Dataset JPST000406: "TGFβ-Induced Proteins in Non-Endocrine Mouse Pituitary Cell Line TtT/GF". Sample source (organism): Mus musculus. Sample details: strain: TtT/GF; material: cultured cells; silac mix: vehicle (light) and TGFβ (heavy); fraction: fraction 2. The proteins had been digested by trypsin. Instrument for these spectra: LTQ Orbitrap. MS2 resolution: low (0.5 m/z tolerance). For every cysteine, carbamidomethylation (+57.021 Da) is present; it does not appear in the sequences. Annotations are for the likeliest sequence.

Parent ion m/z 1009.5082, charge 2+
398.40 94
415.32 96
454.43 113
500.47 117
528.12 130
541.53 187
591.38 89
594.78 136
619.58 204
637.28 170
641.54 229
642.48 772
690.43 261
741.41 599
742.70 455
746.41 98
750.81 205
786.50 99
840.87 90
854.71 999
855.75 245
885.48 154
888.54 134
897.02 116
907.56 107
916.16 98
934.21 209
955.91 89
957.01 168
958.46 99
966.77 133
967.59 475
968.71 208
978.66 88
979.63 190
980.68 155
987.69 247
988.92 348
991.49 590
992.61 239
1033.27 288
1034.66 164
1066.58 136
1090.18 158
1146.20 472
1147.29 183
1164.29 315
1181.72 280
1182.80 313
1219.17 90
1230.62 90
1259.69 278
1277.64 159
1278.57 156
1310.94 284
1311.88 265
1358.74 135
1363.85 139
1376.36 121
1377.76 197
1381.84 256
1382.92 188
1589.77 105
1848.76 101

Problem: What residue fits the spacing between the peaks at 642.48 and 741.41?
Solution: The residue mass of valine (V) is 99.07, which matches the gap of 98.93.

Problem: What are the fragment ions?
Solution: 454.43: y4 | 541.53: y5 | 642.48: y6 | 741.41: y7 | 854.71: y8 | 967.59: y9 | 1066.58: y10 | 1181.72: y11 | 591.38: y11++ | 1310.94: y12 | 1381.84: y13 | 637.28: b5 | 1164.29: b10 | 1277.64: b11 | 1363.85: y13-H2O | 690.43: b6-H2O | 934.21: b8-H2O | 1259.69: b11-H2O | 1358.74: b12-H2O | 855.75: y8 M+1 | 968.71: y9 M+1 | 1278.57: b11 M+1 | 1311.88: y12 M+1 | 1382.92: y13 M+1

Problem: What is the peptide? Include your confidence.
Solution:
1. EM(+15.99)SCIAEDVIIVTSSLTK(+6.02) (0.99)

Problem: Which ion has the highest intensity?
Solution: Identity of m/z 854.71: y8 - the last 8 residues (IVTSSLTK), charge 1+.